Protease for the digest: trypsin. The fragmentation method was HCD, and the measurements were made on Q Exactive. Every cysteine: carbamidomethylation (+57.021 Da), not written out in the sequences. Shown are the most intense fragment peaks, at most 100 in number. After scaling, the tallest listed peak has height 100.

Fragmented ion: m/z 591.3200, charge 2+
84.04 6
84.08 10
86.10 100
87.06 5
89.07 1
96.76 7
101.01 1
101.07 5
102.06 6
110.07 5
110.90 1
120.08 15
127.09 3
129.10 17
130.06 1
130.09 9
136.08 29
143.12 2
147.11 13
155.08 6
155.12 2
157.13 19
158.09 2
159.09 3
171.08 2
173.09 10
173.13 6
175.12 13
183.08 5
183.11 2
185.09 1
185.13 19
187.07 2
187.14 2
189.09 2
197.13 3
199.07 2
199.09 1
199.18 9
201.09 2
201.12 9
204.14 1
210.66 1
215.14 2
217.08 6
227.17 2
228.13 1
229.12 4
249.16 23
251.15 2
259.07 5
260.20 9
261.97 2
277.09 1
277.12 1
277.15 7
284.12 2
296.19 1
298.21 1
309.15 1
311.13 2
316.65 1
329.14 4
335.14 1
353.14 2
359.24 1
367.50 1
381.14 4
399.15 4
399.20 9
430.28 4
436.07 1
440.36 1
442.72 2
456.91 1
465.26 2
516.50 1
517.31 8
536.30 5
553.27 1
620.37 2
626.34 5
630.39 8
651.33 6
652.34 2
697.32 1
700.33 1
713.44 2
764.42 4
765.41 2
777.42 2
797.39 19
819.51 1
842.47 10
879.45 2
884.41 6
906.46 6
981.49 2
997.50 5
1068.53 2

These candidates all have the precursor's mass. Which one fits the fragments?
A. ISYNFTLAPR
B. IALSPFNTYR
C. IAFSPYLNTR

Choice B (IALSPFNTYR).

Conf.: confident
Fragment assignments: 86.10 = imm(L/I), 136.08 = imm(Y), 185.13 = b2, 797.39 = y6, 157.13 = a2, 120.08 = imm(F), 175.12 = y1, 201.12 = internal-LS, 399.20 = y6++, 173.13 = internal-LS-CO, 884.41 = y7, 87.06 = imm(N), 997.50 = y8, 183.11 = internal-LS-H2O, 158.09 = y1-NH3, 442.72 = y7++, 1068.53 = y9, 553.27 = y4, 700.33 = y5, 298.21 = b3, 185.09 = internal-SP
Likely interfering peptide: YIEM(ox)ISAAIR (2+), giving 277.15 = b2, 359.24 = y3, 430.28 = y4, 517.31 = y5, 630.39 = y6, 906.46 = y8